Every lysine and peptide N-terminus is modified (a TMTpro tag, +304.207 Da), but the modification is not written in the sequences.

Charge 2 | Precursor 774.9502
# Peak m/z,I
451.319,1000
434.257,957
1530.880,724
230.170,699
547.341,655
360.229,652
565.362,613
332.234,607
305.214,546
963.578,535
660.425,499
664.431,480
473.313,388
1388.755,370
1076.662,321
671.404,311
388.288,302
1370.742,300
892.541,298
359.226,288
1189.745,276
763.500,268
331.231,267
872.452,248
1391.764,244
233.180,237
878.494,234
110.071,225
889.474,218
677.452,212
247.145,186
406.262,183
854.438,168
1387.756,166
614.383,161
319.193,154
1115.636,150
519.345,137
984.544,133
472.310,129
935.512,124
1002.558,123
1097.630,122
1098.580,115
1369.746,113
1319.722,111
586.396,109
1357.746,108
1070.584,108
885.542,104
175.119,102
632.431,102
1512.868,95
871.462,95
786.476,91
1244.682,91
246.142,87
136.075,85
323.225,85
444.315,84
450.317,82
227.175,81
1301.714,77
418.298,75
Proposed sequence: ELLW[+31.9898]GYK (prob. 90%)
Modifications: dioxidation on W4 | Calculated mass: 1547.8845 Da | Matched intensity: 36% | Bonds covered: 6 of 6
Peaks accounted for: y1 (451.319) | y2 (614.383) | y3 (671.404) | y4 (889.474) | y5 (1002.558) | y6 (1115.636) | b1 (434.257) | b2 (547.341) | b3 (660.425) | b4 (878.494) | b5 (935.512) | b6 (1098.580) | y4-H2O (871.462) | y4-NH3 (872.452) | a1 (406.262) | a2 (519.345) | a3 (632.431) | a6 (1070.584) | Imm-Y (136.075) | tag ion (305.214)

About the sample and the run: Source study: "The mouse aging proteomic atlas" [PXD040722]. Taxon: Mus musculus. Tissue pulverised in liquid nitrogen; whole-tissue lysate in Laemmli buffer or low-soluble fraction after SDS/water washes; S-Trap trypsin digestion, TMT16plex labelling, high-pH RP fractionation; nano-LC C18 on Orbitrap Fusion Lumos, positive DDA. Sample details: strain: C57BL/6J; genotype: wild type; mixed in run: ages 6, 15, 24 and 30 months. Proteins were cut into peptides with trypsin. Analysis was carried out on Orbitrap Fusion Lumos.